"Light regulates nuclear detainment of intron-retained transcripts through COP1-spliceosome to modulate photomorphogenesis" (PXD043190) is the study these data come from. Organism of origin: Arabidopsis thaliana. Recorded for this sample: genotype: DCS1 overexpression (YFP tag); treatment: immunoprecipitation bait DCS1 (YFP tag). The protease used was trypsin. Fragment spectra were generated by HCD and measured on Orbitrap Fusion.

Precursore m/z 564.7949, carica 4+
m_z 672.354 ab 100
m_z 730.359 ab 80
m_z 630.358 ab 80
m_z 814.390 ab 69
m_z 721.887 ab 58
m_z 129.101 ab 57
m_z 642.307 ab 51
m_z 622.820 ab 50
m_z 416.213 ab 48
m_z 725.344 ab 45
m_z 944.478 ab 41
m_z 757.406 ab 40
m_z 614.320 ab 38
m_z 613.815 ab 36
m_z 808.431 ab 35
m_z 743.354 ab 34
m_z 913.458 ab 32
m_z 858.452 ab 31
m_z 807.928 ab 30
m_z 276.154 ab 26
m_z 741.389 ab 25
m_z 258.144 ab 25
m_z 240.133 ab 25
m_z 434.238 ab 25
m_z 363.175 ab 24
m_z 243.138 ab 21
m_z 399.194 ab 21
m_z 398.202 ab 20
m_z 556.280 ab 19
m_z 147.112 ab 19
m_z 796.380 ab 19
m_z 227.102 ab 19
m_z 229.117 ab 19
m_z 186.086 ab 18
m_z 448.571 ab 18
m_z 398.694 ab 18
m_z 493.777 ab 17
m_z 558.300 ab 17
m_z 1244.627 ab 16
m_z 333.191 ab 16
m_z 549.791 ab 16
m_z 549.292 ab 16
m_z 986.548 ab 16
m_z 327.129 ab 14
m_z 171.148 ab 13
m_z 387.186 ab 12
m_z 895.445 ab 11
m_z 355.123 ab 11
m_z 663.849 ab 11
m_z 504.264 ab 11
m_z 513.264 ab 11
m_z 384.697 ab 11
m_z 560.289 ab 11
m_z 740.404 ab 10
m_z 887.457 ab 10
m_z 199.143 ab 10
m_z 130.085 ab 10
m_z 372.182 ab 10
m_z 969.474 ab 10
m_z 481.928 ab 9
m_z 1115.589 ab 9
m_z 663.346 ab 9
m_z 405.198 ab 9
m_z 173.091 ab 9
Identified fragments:
* 147.112 = y1 +K
* 276.154 = y2 +E
* 405.198 = y3 +E
* 504.264 = y4 +V
* 730.359 = y6 +PE
* 858.452 = y7 +K
* 986.548 = y8 +K
* 493.777 = y8++
* 1115.589 = y9 +E
* 558.300 = y9++
* 1244.627 = y10 +E
* 622.820 = y10++
* 672.354 = y11++ +V
* 448.571 = y11+++
* 721.887 = y12++ +V
* 757.406 = y13++ +A
* 807.928 = y14++ +T
* 614.320 = y16+++ +PE
* 416.213 = b4
* 513.264 = b5 +P
* 642.307 = b6 +E
* 743.354 = b7 +T
* 372.182 = b7++
* 814.390 = b8 +A
* 913.458 = b9 +V
* 129.101 = y1-H2O
* 130.085 = y1-NH3
* 258.144 = y2-H2O
* 387.186 = y3-H2O
* 549.292 = y9-H2O++
* 613.815 = y10-H2O++
* 663.346 = y11-H2O++
* 398.202 = b4-H2O
* 725.344 = b7-H2O
* 363.175 = b7-H2O++
* 796.380 = b8-H2O
* 398.694 = b8-H2O++
* 895.445 = b9-H2O
* 560.289 = parent-H2O++++
* 171.148 = int(VV-CO)
* 173.091 = int(TA)
* 199.143 = int(VV)
* 227.102 = int(PE)
* 229.117 = int(VE)
* 549.791 = y9-H2O++ iso1
* 663.849 = y11-H2O++ iso1
* 808.431 = y14++ iso1
First choice: KGETPETAVVEEKKPEVEEK (prob. 0.99)
Modifications: none; Chemical formula: C97H162N24O37; Calculated monoisotopic mass: 2255.1533 Da; Error: -1.2 ppm; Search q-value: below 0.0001; Source protein: Plasma membrane-associated cation-binding protein 1 (PCAP1, Q96262); Position in protein: 174-193; Neutral mass: 2255.150 Da; Order taken from the database: K1-T4, P15-E16